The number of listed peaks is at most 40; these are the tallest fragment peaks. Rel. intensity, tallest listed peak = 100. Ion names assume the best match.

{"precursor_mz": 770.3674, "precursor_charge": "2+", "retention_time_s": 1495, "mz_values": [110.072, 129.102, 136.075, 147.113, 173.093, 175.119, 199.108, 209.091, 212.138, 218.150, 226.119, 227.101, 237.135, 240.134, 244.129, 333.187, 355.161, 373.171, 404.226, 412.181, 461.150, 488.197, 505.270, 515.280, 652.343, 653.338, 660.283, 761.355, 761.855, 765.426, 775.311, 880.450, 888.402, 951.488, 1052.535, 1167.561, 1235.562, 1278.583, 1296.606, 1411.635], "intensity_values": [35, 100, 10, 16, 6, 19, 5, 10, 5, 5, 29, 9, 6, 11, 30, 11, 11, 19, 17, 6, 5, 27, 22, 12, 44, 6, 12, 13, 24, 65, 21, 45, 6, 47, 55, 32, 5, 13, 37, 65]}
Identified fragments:
- 175.119: y1
- 333.187: y3
- 404.226: y4
- 505.270: y5
- 652.343: y6
- 765.426: y7
- 880.450: y8
- 951.488: y9
- 1052.535: y10
- 1167.561: y11
- 1296.606: y12
- 1411.635: y13
- 244.129: b2
- 373.171: b3
- 488.197: b4
- 660.283: b6
- 775.311: b7
- 888.402: b8
- 1278.583: b12
- 226.119: b2-H2O
- 227.101: b2-NH3
- 355.161: b3-H2O
- 761.355: p-H2O²⁺
- 761.855: p-NH3²⁺
- 173.093: int. TA
- 461.150: int. DEDT
Top hit: KDEDTADIFTAASR, probability 99%
Modifications: none
Mass error: -0.7 ppm
Bonds covered: 13 of 13
Peptide ends: one end was not made by the enzyme

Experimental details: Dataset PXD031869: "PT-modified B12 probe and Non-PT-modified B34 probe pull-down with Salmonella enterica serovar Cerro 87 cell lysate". The origin of the sample is Salmonella enterica subsp. enterica serovar Cerro. Streptavidin bead pull-down with biotinylated DNA probes, SDS-PAGE, in-gel trypsin digestion, Strata X desalting, nano-LC C18 (44 min gradient), Q Exactive HCD MS/MS, Mascot search. Sample conditions: strain: Cerro 87; material: cell lysate pull-down; medium: LB; treatment: PT-modified DNA probe B12 pull-down. Proteolysis: trypsin. Instrument = Q Exactive.